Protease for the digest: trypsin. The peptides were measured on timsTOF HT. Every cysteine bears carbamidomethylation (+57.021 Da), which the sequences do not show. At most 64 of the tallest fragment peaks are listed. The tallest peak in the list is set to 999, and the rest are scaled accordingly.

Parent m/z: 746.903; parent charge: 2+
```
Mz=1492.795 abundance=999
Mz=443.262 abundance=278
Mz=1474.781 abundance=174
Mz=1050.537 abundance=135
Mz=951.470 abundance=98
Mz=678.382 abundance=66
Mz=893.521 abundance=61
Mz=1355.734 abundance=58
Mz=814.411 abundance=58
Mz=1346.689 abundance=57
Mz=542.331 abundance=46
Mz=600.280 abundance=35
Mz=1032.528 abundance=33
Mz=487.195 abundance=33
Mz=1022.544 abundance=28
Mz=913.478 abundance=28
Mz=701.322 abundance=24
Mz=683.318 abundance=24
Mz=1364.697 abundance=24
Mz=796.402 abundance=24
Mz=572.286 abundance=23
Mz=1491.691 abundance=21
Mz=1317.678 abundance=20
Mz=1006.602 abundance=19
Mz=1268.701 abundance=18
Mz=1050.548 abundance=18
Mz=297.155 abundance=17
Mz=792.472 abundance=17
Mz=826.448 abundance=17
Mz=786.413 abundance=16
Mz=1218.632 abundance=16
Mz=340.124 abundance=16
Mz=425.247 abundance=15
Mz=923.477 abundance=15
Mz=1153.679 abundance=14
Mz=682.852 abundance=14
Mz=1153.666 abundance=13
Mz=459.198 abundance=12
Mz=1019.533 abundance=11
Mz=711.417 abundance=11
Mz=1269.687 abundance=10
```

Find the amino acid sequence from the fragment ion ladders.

At charge 2+, a precursor m/z of 746.903 gives a neutral mass of 1491.791 Da.

The y ladder begins at 19.018 (water plus a proton) and is read from the C-terminus:
y? 443.262: +424.244 = a gap, not read here
y? 542.331: +99.069 = V
y? 792.472: +250.141 = a mass that would fit H + L/I
y? 893.521: +101.049 = T
y? 1006.602: +113.081 = L/I
y? 1153.679: +147.077 = F
y? 1268.701: +115.022 = D
y? 1355.734: +87.033 = S
End of the y ladder to MH+: 137.06 = H

Stepping through the b ions from the N-terminus, beginning from a proton (1.007):
b? 340.124: +339.117 = a gap, not read here
b? 487.195: +147.071 = F
b? 600.280: +113.085 = L/I
b? 701.322: +101.042 = T
b? 814.411: +113.089 = L/I
b? 951.470: +137.059 = H
b? 1050.537: +99.067 = V
b? 1218.632: +168.095 = a mass that would fit A + P
b? 1346.689: +128.057 = Q
From the end of the b ladder to the whole peptide (MH+, less water): 128.10 = K

So far the sequence reads HSDFLTLHV[168.095 Da]QK, with masses in place of the unread parts. Any L could be I.

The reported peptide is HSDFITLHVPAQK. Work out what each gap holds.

PA weighs 168.090, for the gap of 168.095.
Whole peptide: calculated 1491.783 Da, measured 1491.791.

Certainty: very high
Peak labels:
1492.80,p
443.26,y4
1050.54,b9
951.47,b8
893.52,y8
1355.73,y12
814.41,b7
1346.69,b12
542.33,y5
600.28,b5
1032.53,b9-H2O
487.20,b4
1022.54,a9
701.32,b6
683.32,b6-H2O
796.40,b7-H2O
572.29,a5
1006.60,y9
1268.70,y11
297.16,internal-PAQ
792.47,y7
786.41,a7
1218.63,b11
340.12,b3
923.48,a8
1153.68,y10
459.20,a4